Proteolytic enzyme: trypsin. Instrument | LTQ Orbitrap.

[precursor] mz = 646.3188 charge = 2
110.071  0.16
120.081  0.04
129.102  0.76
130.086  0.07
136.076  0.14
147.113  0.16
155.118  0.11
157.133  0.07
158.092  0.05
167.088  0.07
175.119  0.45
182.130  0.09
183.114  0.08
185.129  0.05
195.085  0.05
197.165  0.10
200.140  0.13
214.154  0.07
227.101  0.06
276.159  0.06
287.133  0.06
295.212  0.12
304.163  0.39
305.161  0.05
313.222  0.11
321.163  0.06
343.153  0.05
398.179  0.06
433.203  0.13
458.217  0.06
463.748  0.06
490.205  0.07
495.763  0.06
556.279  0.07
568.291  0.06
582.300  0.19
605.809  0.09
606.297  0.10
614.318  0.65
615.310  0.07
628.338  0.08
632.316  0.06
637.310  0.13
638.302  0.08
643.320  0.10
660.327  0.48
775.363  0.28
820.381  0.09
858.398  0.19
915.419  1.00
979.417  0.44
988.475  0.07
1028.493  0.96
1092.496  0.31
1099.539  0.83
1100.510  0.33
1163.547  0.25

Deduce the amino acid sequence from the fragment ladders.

Since the precursor at m/z 646.3188 has charge 2+, its neutral mass is 1290.623 Da.

y series, C-terminal residue first, counted from water plus a proton (19.018):
y1 175.119: +156.101 = R
y2 304.163: +129.044 = E
y3 433.203: +129.040 = E
y5 660.327: +227.124 = a mass that would fit A + R, or L/I + N, or Q + V
y6 775.363: +115.036 = D
y8 979.417: +204.054 = a mass that would fit G + M(+15.99)
y9 1092.496: +113.079 = L/I
y10 1163.547: +71.051 = A
From the last y ion to the whole peptide (MH+): 128.08 = K

The b ladder begins at 1.007 (a proton) and is read from the N-terminus:
b2 200.140: +199.133 = a mass that would fit A + K
b3 313.222: +113.082 = L/I
b(n) 632.316: +319.094 = an unread stretch
b(n) 988.475: +356.159 = an unread stretch
From the final b ion to the whole peptide (MH+ minus water): 285.14 = a mass that would fit E + R, or V + W

These singly charged ions give only part of the sequence: KAL(204.054 Da)D(227.124 Da)EER. Read L as L or I.

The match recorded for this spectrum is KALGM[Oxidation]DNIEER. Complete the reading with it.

Gap 204.054 -> GM[Oxidation] (204.057)
Gap 227.124 -> NI (227.127)
Its calculated mass is 1290.624 Da, and the precursor gives 1290.623.

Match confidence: high
Explained peaks: {"175.119": "y1", "304.163": "y2", "433.203": "y3", "660.327": "y5", "775.363": "y6", "979.417": "y8", "490.205": "y8²⁺", "1092.496": "y9", "1163.547": "y10", "200.140": "b2", "313.222": "b3", "632.316": "b6", "988.475": "b9", "158.092": "y1-NH3", "287.133": "y2-NH3", "858.398": "y7-CH4SO", "915.419": "y8-CH4SO", "1099.539": "y10-CH4SO", "182.130": "b2-H2O", "183.114": "b2-NH3", "295.212": "b3-H2O", "1100.510": "b10-NH3", "614.318": "p-CH4SO²⁺", "637.310": "p-H2O²⁺"}